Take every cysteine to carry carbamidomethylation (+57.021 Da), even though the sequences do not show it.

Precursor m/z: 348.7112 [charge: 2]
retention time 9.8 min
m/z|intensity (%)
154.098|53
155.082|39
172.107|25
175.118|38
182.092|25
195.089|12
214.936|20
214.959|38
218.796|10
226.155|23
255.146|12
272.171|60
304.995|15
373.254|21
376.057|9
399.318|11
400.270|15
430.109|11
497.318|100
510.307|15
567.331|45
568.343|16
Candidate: AAGPKPR, probability 95%
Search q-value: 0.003 | Precursor neutral mass: 695.408 Da | Residues whose order the peaks leave open: A1-G3
Assigned peaks: 175.118: y(1), 272.171: y(2), 400.270: y(3), 497.318: y(4), 255.146: y(2)-NH3, 182.092: b(3)-H2O, 172.107: a(3), 155.082: internal GP, 226.155: internal PK

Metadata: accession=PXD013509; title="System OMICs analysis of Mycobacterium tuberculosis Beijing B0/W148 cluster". Biological source: Mycobacterium tuberculosis. Recorded for this sample: material: cells; medium: Middlebrook 7H9 with OADC; extract: whole-cell lysate, in-gel trypsin digest. The protein sample was treated with trypsin for digestion. The peptides were measured on Q Exactive.